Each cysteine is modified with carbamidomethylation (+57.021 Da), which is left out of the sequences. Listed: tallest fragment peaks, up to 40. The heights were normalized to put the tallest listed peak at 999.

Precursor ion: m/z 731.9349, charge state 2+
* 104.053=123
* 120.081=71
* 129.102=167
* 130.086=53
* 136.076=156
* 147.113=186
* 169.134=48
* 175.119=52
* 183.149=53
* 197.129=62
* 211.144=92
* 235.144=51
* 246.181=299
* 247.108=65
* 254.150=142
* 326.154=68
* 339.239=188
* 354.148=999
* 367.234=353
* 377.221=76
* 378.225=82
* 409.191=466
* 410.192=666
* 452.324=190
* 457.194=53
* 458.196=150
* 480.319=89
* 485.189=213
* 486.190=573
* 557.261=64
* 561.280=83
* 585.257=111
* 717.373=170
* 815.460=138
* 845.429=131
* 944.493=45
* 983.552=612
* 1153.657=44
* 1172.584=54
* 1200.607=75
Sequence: IPVGIPAPTVSANVK (high)
Modifications: none
Molecular formula: C67H115N17O19
Share of listed intensity explained: 36%
Protein match: Nucleoporin, putative (Tb11.03.0140, Q387F2)
Organism: Trypanosoma brucei
Stretches of unproven order: I1-P2, P6-A7, P8-N13
Peak assignments:
* 147.11 = y1
* 246.18 = y2
* 815.46 = y8
* 983.55 = y10
* 1153.66 = y12
* 211.14 = b2
* 367.23 = b4
* 480.32 = b5
* 129.10 = y1-H2O
* 130.09 = y1-NH3
* 183.15 = a2
* 339.24 = a4
* 452.32 = a5
* 254.15 = PVG internal

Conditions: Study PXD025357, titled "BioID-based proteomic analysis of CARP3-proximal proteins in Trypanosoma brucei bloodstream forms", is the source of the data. Biological source: Trypanosoma brucei. Sample details: material: cells; time: bloodstream form. Digestion of the proteins employed trypsin. Instrument: Q Exactive. Charge deconvolution was applied to those fragments whose charge was readable.